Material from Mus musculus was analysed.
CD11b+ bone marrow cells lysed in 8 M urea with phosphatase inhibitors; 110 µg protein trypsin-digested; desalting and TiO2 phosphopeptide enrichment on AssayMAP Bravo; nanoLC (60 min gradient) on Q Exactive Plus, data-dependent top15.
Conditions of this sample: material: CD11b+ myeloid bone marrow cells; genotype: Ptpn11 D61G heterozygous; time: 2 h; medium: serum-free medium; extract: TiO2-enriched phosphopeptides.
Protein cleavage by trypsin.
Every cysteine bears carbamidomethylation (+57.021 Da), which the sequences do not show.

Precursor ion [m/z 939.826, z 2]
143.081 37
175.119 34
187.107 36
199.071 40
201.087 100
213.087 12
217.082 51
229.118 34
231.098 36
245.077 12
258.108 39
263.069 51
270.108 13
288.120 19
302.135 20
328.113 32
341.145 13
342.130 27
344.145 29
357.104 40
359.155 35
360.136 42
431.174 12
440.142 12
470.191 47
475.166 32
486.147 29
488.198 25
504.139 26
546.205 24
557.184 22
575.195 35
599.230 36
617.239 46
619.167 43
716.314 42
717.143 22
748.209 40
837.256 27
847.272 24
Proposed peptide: AADTEEVDIDM(ox)DS(ph)GDEA, very high
Cleavages seen: 6 of 16 | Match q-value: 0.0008 | From protein: Methyl-CpG-binding domain protein 2 (Mbd2, Q9Z2E1) | Location: 398-414 | Organism: Mus musculus | Residues the ladder does not order: D8-A17
Fragment annotation:
| m/z | ion |
|---|---|
| 143.081 | b2 |
| 201.087 | y2-H2O |
| 258.108 | b3 |
| 270.108 | ADT-H2O internal |
| 288.120 | ADT internal |
| 341.145 | b4-H2O |
| 344.145 | EVD internal |
| 359.155 | b4 |
| 470.191 | b5-H2O |
| 475.166 | DTEE internal |
| 488.198 | b5 |
| 575.195 | y6-H3PO4 |
| 599.230 | b6-H2O |
| 617.239 | b6 |
| 716.314 | b7 |
| 837.256 | y8-H3PO4 |